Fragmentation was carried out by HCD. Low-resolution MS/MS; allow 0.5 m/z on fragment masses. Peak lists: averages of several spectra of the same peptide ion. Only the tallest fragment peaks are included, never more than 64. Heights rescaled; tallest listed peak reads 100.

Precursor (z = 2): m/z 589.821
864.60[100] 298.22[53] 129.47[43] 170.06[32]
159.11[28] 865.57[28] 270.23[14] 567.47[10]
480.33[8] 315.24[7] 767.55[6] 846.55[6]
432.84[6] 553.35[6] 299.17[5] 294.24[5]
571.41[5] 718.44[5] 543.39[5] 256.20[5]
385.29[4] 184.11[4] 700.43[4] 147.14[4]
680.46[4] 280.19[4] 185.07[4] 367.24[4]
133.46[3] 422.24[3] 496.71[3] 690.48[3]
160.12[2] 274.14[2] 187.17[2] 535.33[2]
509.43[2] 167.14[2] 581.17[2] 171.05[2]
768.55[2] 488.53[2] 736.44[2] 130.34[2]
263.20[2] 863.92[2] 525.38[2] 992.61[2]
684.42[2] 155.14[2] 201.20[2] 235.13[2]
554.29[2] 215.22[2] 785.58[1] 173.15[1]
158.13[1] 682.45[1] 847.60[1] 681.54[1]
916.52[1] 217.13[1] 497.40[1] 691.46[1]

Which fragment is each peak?
| m/z | ion |
|---|---|
| 147.14 | y1 +K |
| 294.24 | y2 +F |
| 480.33 | y3 +W |
| 567.47 | y4 +S |
| 680.46 | y5 +L |
| 767.55 | y6 +S |
| 864.60 | y7 +P |
| 432.84 | y7^2 |
| 315.24 | b2 +WK |
| 846.55 | y7-H2O |
| 298.22 | b2-NH3 |
| 768.55 | y6 iso1 |
| 865.57 | y7 iso1 |

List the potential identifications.
WKPSLSWFK [very high, 99%]

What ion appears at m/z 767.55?
At m/z 767.55: y6, corresponding to the last 6 residues (SLSWFK), charge 1+.

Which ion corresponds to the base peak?
What appears at m/z 864.60 is y7, namely the last 7 residues (PSLSWFK), charge 1+.

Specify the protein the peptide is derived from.
Photosystem I P700 chlorophyll a apoprotein A2 (psaB, P04967), residues 161 to 169.

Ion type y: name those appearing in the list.
y1, y2, y3, y4, y5, y6 and y7.